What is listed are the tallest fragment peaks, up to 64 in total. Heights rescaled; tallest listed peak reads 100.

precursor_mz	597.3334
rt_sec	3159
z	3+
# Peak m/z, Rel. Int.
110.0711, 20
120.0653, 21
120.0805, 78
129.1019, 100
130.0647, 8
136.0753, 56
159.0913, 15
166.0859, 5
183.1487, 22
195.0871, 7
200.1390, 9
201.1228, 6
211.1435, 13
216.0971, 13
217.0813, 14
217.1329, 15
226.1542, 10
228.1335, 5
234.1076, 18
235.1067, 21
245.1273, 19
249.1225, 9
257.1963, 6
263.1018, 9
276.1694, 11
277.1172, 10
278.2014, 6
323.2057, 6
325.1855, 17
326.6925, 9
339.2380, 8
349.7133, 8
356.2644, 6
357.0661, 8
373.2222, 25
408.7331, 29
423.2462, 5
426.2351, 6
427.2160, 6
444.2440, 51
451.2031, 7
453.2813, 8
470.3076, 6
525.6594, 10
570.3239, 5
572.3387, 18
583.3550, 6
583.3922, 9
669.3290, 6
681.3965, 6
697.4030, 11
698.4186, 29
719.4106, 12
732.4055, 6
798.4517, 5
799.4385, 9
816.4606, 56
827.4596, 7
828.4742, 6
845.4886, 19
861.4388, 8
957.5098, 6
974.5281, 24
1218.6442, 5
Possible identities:
* KKVNIDFEPFKPINT (confidence 0.99)
Modifications: none; Molecular formula: C84H132N20O23; Theoretical neutral mass: 1788.9774 Da; Precursor mass error: +0.5 ppm; Share of listed intensity explained: 81%; Backbone bonds with an ion: 12 of 14; From protein: Eukaryotic peptide chain release factor subunit 1 (ETF1, P62495); Protein's organism: Homo sapiens; Observed mass: 1788.978 Da; Residues the ladder does not order: P12-I13
Peaks accounted for: 120.0653 y1, 234.1076 y2, 444.2440 y4, 572.3387 y5, 719.4106 y6, 816.4606 y7, 408.7331 y7^2, 257.1963 b2, 129.1019 b2^2, 356.2644 b3, 470.3076 b4, 583.3922 b5, 698.4186 b6, 349.7133 b6^2, 845.4886 b7, 423.2462 b7^2, 974.5281 b8, 1218.6442 b10, 216.0971 y2-H2O, 217.0813 y2-NH3, 426.2351 y4-H2O, 427.2160 y4-NH3, 798.4517 y7-H2O, 799.4385 y7-NH3, 339.2380 b3-NH3, 453.2813 b4-NH3, 681.3965 b6-NH3, 957.5098 b8-NH3, 827.4596 b14-NH3^2, 183.1487 int. PI-CO, 200.1390 int. NI-CO, 211.1435 int. PI, 217.1329 int. PF-CO, 226.1542 int. KP, 228.1335 int. NI, 235.1067 int. DF-CO, 245.1273 int. PF, 249.1225 int. FE-CO, 263.1018 int. DF, 276.1694 int. FK, 277.1172 int. FE, 325.1855 int. PIN, 373.2222 int. PFK, 583.3550 int. PFKPI, 697.4030 int. PFKPIN, 120.0805 imm(F)

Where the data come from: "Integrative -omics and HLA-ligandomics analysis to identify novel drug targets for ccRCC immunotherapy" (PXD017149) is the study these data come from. The sample material stems from Homo sapiens. The sample: material: tumor tissue; clinical group: clear cell renal cell carcinoma; extract: HLA class II peptides (Tü39 and L243 immunoprecipitation). Enzyme: none (no digestion step). The fragmentation method was HCD, and the measurements were made on LTQ Orbitrap.